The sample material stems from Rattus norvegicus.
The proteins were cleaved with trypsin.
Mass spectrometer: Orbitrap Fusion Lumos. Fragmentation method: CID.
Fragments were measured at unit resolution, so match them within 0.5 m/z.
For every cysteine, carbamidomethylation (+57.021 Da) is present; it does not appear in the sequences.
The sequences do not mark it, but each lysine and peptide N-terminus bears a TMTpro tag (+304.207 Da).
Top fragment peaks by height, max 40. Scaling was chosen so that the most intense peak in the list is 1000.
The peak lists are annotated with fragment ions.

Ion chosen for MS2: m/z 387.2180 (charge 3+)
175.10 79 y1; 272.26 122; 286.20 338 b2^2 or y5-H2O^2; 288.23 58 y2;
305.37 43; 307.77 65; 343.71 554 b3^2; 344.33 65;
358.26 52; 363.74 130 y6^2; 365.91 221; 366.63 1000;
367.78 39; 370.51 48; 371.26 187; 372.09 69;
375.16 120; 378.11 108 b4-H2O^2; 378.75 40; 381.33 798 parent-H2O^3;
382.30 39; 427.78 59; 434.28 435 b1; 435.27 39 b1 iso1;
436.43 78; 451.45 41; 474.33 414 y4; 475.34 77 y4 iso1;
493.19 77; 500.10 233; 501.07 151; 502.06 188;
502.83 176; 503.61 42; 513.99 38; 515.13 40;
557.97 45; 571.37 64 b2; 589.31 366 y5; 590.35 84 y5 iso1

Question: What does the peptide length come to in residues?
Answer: Residues: 7.

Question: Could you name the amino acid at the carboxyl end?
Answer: R, that is, arginine.

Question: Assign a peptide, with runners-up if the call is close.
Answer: EHDSVLR - 0.98

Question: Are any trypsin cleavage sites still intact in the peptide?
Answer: No missed sites.

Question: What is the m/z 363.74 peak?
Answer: m/z: 363.74 | Ion: y6^2 | Description: the last 6 residues (HDSVLR), charge 2+